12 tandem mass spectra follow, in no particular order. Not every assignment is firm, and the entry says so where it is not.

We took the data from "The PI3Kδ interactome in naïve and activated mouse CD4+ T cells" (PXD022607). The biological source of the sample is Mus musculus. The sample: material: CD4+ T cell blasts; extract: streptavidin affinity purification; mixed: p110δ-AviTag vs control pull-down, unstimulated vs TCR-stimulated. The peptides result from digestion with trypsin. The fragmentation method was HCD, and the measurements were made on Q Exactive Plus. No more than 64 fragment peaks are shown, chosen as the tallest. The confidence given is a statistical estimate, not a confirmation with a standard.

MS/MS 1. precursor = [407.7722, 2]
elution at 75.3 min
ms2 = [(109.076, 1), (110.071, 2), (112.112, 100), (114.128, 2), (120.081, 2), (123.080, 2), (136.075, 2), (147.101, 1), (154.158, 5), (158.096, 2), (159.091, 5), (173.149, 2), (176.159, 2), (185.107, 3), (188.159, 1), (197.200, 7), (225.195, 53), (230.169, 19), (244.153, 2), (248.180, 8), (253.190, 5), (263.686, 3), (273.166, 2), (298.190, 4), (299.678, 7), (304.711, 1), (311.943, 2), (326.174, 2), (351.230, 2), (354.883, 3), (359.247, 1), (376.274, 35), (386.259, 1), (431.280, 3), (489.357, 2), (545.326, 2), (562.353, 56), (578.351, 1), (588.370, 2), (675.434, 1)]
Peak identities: no assignments
Peptide: unassigned
Neutral mass: 813.530 Da

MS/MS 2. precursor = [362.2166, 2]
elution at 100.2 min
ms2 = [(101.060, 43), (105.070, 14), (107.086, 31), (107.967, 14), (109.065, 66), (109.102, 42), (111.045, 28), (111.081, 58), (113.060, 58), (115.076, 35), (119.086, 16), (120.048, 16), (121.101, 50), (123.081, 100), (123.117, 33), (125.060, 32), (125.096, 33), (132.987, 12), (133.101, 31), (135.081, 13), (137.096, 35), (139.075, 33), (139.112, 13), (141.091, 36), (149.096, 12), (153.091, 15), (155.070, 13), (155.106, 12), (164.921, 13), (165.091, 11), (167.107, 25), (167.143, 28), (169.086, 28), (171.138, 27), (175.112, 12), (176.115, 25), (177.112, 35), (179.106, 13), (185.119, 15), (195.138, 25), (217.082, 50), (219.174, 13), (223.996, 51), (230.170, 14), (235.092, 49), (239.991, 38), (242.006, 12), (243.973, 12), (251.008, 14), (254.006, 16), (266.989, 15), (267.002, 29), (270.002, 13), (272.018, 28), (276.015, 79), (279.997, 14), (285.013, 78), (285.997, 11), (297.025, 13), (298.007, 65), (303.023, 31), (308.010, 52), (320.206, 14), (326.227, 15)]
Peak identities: no assignments
Peptide: no reliable match
Neutral mass: 722.419 Da

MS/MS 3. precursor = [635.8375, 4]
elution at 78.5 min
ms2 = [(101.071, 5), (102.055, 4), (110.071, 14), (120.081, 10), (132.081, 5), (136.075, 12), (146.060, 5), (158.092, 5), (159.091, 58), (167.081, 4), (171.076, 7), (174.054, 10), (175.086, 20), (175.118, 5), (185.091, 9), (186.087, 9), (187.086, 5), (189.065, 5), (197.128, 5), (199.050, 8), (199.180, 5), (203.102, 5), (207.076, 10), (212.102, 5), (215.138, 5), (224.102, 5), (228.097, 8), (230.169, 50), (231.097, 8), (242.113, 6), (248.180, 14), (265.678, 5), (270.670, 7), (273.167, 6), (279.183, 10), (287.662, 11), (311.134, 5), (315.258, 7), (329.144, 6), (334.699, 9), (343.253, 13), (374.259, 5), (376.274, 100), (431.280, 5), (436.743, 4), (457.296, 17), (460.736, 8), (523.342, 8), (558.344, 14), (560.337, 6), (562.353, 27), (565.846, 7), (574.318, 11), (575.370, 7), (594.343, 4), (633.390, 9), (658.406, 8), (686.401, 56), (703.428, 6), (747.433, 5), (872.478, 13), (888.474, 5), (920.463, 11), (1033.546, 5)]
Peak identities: no assignments
Peptide: no confident match
Neutral mass: 2539.321 Da

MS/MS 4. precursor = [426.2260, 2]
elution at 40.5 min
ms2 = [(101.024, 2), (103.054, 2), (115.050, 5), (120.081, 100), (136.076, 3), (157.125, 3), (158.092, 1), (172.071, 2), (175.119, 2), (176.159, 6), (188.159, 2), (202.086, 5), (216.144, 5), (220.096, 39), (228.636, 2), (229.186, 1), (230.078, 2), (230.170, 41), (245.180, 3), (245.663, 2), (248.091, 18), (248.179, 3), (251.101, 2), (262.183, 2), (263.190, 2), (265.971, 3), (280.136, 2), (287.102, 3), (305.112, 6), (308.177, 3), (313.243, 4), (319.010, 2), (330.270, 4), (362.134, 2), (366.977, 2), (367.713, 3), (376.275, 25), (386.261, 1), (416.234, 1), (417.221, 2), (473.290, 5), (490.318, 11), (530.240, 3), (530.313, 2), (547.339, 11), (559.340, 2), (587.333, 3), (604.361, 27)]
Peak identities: no assignments
Peptide: unknown
Neutral mass: 850.437 Da

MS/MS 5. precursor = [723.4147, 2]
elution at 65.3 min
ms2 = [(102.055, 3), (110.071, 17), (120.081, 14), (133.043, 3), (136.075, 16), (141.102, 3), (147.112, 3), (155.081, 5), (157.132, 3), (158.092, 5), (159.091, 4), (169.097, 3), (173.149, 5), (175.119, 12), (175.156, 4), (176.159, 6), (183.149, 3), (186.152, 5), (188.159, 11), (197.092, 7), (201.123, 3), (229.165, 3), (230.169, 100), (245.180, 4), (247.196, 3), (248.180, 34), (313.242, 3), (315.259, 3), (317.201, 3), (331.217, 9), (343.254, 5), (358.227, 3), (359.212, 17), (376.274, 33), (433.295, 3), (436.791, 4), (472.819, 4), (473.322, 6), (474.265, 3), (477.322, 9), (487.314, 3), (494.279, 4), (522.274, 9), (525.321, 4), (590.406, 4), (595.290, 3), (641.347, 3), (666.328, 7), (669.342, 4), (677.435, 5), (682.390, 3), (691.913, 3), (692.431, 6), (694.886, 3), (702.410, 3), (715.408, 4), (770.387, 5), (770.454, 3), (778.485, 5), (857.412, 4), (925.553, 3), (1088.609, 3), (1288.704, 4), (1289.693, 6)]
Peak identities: no assignments
Peptide: no peptide assigned
Neutral mass: 1444.815 Da

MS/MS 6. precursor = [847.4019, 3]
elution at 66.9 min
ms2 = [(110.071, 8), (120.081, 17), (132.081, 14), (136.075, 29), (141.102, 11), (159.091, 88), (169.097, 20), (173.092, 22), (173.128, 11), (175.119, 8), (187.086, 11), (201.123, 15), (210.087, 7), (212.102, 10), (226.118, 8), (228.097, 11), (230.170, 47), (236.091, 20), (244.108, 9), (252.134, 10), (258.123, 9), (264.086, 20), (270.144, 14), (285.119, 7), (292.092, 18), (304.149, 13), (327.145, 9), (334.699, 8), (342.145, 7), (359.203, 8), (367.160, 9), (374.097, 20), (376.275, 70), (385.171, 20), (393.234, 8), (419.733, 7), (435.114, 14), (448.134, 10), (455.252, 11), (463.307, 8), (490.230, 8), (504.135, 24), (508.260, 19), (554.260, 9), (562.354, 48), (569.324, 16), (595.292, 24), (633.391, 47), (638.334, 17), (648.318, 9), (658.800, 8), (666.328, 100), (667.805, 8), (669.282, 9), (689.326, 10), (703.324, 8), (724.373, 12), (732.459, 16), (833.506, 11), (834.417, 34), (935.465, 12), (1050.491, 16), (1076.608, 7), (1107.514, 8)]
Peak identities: no assignments
Peptide: no reliable match
Neutral mass: 2539.184 Da

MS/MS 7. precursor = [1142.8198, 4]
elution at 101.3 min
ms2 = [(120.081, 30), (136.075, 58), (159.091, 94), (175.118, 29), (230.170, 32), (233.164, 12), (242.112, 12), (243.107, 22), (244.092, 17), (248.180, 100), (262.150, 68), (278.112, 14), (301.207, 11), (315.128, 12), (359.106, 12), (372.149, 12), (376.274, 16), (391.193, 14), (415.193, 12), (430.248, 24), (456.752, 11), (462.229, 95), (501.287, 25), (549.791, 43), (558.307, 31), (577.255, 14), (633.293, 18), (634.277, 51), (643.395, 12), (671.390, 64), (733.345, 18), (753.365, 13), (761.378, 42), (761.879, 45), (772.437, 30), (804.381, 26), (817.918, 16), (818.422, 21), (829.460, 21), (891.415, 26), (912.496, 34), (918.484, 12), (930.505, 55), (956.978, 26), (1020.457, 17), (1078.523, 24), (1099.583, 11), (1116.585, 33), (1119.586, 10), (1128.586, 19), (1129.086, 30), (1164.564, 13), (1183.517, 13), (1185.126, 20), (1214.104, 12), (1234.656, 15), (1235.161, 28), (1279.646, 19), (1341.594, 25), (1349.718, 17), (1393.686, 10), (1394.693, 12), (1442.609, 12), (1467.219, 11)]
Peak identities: no assignments
Peptide: unknown
Neutral mass: 4567.250 Da

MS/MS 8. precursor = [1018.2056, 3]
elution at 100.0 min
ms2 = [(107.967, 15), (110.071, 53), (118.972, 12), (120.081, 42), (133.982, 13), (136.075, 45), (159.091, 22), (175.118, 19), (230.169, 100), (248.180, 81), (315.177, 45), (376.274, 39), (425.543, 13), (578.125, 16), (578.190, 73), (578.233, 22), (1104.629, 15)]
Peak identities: no assignments
Peptide: unidentified
Neutral mass: 3051.595 Da

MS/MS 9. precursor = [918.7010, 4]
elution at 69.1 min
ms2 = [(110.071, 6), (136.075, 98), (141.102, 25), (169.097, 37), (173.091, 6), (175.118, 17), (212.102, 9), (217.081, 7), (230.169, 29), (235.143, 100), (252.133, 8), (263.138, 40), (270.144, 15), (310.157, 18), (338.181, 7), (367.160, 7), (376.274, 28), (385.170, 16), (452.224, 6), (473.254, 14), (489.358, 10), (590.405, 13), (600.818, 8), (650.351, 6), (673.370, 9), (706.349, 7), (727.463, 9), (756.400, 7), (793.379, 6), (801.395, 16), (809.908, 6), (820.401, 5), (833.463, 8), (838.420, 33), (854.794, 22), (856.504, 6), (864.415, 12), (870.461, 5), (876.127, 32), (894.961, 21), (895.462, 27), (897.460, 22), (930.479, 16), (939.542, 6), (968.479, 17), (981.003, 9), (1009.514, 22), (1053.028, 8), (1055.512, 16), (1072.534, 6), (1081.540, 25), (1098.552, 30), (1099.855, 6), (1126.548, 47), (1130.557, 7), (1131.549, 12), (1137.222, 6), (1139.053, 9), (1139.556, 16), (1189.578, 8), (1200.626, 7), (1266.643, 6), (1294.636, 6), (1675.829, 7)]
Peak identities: no assignments
Peptide: unknown
Neutral mass: 3670.775 Da

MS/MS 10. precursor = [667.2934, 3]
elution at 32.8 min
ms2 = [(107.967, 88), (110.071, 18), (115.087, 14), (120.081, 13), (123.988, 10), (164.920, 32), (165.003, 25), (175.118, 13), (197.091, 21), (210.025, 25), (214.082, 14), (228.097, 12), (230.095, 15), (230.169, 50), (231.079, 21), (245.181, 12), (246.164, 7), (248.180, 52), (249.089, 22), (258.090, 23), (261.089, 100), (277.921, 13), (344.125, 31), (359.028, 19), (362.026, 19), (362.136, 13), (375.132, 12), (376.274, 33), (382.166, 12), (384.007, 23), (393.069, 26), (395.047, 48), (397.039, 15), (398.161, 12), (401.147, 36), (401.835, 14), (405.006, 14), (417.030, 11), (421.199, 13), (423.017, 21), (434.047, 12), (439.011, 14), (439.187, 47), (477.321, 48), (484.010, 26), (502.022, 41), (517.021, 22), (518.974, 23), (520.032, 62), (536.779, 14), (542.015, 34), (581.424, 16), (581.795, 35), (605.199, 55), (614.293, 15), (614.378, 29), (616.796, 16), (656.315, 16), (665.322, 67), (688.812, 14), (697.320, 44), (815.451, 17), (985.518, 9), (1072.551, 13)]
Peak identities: [(376.274, "y1"), (477.321, "y2"), (614.378, "y3"), (815.451, "y5"), (697.320, "y10++"), (261.089, "b2"), (362.136, "b3"), (985.518, "y7-CH4SO"), (1072.551, "y8-CH4SO"), (665.322, "y10-CH4SO++"), (688.812, "y10-NH3++"), (197.091, "b2-CH4SO"), (344.125, "b3-H2O"), (401.147, "b4-H2O"), (110.071, "imm. H"), (230.169, "whole tag")]
Peptide: [+42.0106]-AM[+15.9949]TGSTPC[+57.0215]SSM[+15.9949]SNHTK[+229.1629] [0.85]
Formula: C75[13C]4H131N22[15N]O31S3
Explained intensity: 33%
Backbone bonds with an ion: 7 of 15
From protein: Serine/threonine-protein kinase 38 (Stk38, Q91VJ4)
Residues: 2-17
Neutral mass: 1998.858 Da

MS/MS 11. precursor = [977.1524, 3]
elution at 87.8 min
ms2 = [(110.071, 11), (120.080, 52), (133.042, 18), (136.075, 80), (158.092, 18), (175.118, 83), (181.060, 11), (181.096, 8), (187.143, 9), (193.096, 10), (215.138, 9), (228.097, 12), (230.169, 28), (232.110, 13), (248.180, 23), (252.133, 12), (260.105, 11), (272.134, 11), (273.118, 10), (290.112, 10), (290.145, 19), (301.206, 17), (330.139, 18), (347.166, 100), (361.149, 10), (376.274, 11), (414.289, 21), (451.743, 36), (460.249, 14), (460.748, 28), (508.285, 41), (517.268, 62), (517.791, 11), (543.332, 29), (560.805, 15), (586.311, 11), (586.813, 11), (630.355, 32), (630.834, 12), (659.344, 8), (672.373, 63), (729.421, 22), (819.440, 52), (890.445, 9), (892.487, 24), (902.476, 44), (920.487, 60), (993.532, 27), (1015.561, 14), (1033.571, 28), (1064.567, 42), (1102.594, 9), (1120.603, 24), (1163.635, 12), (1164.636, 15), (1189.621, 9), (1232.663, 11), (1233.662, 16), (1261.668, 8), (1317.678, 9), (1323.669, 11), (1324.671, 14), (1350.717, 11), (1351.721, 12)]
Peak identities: no assignments
Peptide: no reliable match
Neutral mass: 2928.435 Da

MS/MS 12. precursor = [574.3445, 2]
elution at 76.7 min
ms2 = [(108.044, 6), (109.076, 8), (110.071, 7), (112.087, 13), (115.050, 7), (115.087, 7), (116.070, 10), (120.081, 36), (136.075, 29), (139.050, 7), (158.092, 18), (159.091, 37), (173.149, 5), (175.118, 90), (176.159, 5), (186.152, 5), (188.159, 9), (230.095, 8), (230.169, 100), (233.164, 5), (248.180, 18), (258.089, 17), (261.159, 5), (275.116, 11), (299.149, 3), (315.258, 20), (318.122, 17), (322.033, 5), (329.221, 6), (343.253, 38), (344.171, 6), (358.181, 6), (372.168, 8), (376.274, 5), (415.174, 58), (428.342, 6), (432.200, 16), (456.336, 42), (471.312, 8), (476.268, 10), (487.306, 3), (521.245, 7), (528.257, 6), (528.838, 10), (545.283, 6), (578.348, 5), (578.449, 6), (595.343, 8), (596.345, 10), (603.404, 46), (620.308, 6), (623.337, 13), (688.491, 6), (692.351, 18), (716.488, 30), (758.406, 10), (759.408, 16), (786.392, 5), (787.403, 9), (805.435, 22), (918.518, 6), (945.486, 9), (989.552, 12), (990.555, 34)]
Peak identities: [(175.118, "y1"), (432.200, "y3"), (545.283, "y4"), (692.351, "y5"), (805.435, "y6"), (343.253, "b1"), (456.336, "b2"), (603.404, "b3"), (716.488, "b4"), (158.092, "y1-NH3"), (318.122, "y2-NH3"), (415.174, "y3-NH3"), (528.257, "y4-NH3"), (315.258, "a1"), (428.342, "a2"), (688.491, "a4"), (230.095, "internal-PC[+57.0215]-CO"), (233.164, "internal-LF-CO"), (258.089, "internal-PC[+57.0215]"), (261.159, "internal-LF"), (112.087, "imm. R-NH3"), (120.081, "imm. F"), (230.169, "whole tag")]
Peptide: [+229.1629]-LLFLPC[+57.0215]R [0.70]
Neutral mass: 1146.674 Da